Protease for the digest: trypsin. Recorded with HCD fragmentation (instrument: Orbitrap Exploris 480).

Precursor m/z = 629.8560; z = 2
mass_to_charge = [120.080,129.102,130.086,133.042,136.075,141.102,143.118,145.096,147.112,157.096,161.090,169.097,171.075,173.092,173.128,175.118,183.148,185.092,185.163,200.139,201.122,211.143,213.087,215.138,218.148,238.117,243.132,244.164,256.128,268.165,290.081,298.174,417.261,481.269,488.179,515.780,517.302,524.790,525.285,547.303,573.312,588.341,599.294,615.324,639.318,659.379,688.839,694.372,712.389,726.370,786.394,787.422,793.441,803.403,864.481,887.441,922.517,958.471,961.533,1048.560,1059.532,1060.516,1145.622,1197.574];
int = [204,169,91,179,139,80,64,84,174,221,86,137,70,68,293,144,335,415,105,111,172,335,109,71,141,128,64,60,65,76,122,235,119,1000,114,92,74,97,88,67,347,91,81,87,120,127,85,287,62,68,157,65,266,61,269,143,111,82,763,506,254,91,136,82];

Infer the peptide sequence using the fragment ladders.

Converting the precursor at m/z 629.8560 (2+) to neutral mass gives 1257.697 Da.

y ladder, read from the C-terminal end, beginning with water plus a proton (19.018):
y1 147.112: +128.094 = K
y2 218.148: +71.036 = A
y ion 547.303: +329.155 = a gap, left open
y ion 694.372: +147.069 = F
y ion 793.441: +99.069 = V
y ion 864.481: +71.040 = A
y ion 961.533: +97.052 = P
y ion 1048.560: +87.027 = S
y ion 1145.622: +97.062 = P
Last y ion to MH+: 113.08 = L/I

Take a proton (1.007) as the start and read the b series from the N-terminus:
b2 211.143: +210.136 = a gap that could be L/I + P
b3 298.174: +87.031 = S
b ion 712.389: +414.215 = a gap, left open

Sequence with mass gaps: LPSPAVF<gap 329.155>AK. Any L could be I.

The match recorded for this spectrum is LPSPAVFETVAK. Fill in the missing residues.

- ETV: calculated 329.159, observed 329.155
Total: 1257.697 Da calculated, 1257.697 Da from the precursor.

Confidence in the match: 99%
Fragment assignments:
* 120.080 = Imm-F
* 129.102 = y1-H2O
* 130.086 = y1-NH3
* 141.102 = internal PA-CO
* 147.112 = y1
* 157.096 = internal PS-CO
* 169.097 = internal PA
* 183.148 = a2
* 185.092 = internal PS
* 200.139 = y2-H2O
* 201.122 = y2-NH3
* 211.143 = b2
* 218.148 = y2
* 238.117 = internal SPA-H2O
* 256.128 = internal SPA
* 268.165 = internal PAV
* 298.174 = b3
* 481.269 = y9²⁺
* 515.780 = y10-H2O²⁺
* 524.790 = y10²⁺
* 547.303 = y5
* 573.312 = y11²⁺
* 694.372 = y6
* 712.389 = b7
* 793.441 = y7
* 864.481 = y8
* 961.533 = y9
* 1048.560 = y10
* 1145.622 = y11